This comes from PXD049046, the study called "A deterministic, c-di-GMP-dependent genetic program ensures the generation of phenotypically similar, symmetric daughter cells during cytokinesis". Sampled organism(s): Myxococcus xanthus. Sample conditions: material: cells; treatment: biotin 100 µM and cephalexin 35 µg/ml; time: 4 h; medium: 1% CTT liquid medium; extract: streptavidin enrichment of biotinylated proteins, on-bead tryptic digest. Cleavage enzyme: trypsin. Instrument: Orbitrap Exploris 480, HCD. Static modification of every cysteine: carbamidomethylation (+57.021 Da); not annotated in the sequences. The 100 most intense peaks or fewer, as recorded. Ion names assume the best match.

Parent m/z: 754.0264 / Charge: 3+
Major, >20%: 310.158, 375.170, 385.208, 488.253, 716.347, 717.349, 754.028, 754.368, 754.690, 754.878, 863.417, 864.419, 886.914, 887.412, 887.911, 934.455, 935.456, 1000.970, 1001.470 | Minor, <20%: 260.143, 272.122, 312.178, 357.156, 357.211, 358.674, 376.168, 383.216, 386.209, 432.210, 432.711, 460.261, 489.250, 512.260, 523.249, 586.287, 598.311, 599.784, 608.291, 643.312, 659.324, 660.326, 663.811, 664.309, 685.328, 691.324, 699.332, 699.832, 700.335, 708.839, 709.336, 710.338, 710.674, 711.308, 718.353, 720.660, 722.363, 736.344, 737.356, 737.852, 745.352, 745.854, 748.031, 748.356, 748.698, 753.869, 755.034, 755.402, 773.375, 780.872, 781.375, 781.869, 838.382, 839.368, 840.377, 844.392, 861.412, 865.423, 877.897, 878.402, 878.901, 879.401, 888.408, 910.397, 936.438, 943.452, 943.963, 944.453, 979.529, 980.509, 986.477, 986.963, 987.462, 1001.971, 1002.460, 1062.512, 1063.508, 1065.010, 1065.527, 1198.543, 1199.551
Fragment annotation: 260.143: b2, 312.178: y2, 357.156: b3-18, 357.211: int KDL, 358.674: y6^2, 375.170: b3, 383.216: y3, 432.210: y7^2, 432.711: y7^2 13C, 460.261: a4, 488.253: b4, 512.260: y4, 523.249: y9-17^2, 599.784: b9^2, 659.324: y5, 660.326: y5 13C, 663.811: b10^2, 664.309: b10^2 13C, 699.332: b11^2, 699.832: b11^2 13C, 700.335: b11^2 13C2, 708.839: y10^2, 709.336: y10^2 13C, 711.308: int PDSGK[+226.0776], 716.347: y6, 717.349: y6 13C, 718.353: y6 13C2, 737.356: y11^2, 737.852: y11^2 13C, 748.031: p-18^3, 748.356: p-17^3, 754.028: p^3, 780.872: y12^2, 781.375: y12^2 13C, 838.382: y13^2, 839.368: int PDSGK[+226.0776]Q, 840.377: int PDSGK[+226.0776]Q 13C, 844.392: b8, 863.417: y7, 864.419: y7 13C, 865.423: y7 13C2, 877.897: y14-18^2, 878.402: y14-17^2, 878.901: y14-17^2 13C, 879.401: y14-17^2 13C2, 886.914: y14^2, 887.412: y14^2 13C, 887.911: y14^2 13C2, 888.408: y14^2 13C3, 934.455: y8, 935.456: y8 13C, 943.452: y15^2, 1000.970: y16^2, 1001.470: y16^2 13C, 1001.971: y16^2 13C2, 1062.512: y9, 1063.508: y9 13C, 1065.010: y17^2
Putative peptide: MKDLPDSGK[+226.0776]QAFGFEAHR (highly likely, 90%)
Formula: C99H150N28O29S2
Explained intensity: 68%
Bond coverage: 16 of 17
Source protein: Sigma-70 family RNA polymerase sigma factor (HNV28_24260, A0A7Y4ILC7)
Residues: 2-19
Observed mass: 2259.057 Da